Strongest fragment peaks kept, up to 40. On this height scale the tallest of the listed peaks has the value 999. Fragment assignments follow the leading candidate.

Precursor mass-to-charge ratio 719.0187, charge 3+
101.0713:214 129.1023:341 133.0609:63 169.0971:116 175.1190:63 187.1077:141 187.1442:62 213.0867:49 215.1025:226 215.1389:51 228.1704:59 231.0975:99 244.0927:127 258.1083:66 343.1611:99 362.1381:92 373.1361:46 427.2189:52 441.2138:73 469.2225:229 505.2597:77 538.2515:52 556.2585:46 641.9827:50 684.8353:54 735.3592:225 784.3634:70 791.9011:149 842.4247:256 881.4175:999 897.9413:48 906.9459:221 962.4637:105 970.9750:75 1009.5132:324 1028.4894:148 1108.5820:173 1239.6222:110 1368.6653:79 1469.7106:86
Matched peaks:
| m/z | ion |
|---|---|
| 101.0713 | immonium Q |
| 175.1190 | y1 |
| 187.1077 | a2 |
| 187.1442 | TL-CO internal |
| 213.0867 | ET-H2O internal |
| 215.1025 | b2 |
| 215.1389 | TL internal |
| 228.1704 | VK internal |
| 231.0975 | ET internal |
| 244.0927 | DQ internal |
| 258.1083 | QE internal |
| 343.1611 | b3 |
| 362.1381 | TEM internal |
| 373.1361 | DQE internal |
| 441.2138 | y7^2+ |
| 469.2225 | y3 |
| 505.2597 | y8^2+ |
| 684.8353 | y11^2+ |
| 735.3592 | y12^2+ |
| 784.3634 | y6 |
| 791.9011 | y13^2+ |
| 842.4247 | y14^2+ |
| 881.4175 | y7 |
| 897.9413 | y15-H2O^2+ |
| 906.9459 | y15^2+ |
| 962.4637 | y16-NH3^2+ |
| 970.9750 | y16^2+ |
| 1009.5132 | y8 |
| 1028.4894 | y17^2+ |
| 1108.5820 | y9 |
| 1239.6222 | y10 |
| 1368.6653 | y11 |
| 1469.7106 | y12 |
Suggested sequence: VDQETLTEMVKPSIDYMR
Match probability: 0.99
Molecular formula: C92H151N23O32S2; Calculated mass: 2154.0337 Da; Intensity explained: 87%; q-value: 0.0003; Residues whose order the peaks leave open: S13-D15, Y16-M17

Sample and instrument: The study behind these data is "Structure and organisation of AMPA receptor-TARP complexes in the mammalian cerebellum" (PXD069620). Sample from Sus scrofa domesticus. Recorded for this sample: material: cerebellar synaptosome AMPA receptor complexes; treatment: GluA4 nanobody (Nb74) pull-down. enzyme=trypsin. The measurements used Q Exactive Plus as the mass spectrometer and HCD for fragmentation.